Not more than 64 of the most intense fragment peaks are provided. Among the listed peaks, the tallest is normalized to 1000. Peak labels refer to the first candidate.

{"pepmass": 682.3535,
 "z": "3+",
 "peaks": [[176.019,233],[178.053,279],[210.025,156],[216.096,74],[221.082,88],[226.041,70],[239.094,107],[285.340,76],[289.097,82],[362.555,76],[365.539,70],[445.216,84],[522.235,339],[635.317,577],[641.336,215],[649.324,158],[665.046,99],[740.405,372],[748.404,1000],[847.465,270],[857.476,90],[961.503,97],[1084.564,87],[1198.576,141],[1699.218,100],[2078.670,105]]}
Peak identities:
522.235	y4
635.317	y5
748.404	y6
649.324	b11^2+
Match: [Acetyl]-QTGENEQALRKILDMTR
Probability correct: 55%
Other contenders: QTGENEQALRK[Acetyl]ILDMTR (confidence 5%)
The peaks do not settle the modification site.

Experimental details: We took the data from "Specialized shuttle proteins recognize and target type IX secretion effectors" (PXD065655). Material from Flavobacterium johnsoniae was analysed. Sample conditions: strain: CJ1827 (streptomycin-resistant derivative of ATCC 17061); material: cell lysate; medium: Casitone Yeast Extract (CYE); extract: anti-GFP co-immunoprecipitation after DSSO cross-linking. The protease used was trypsin. Measured on Q Exactive Plus. Charge deconvolution was applied to those fragments whose charge was readable.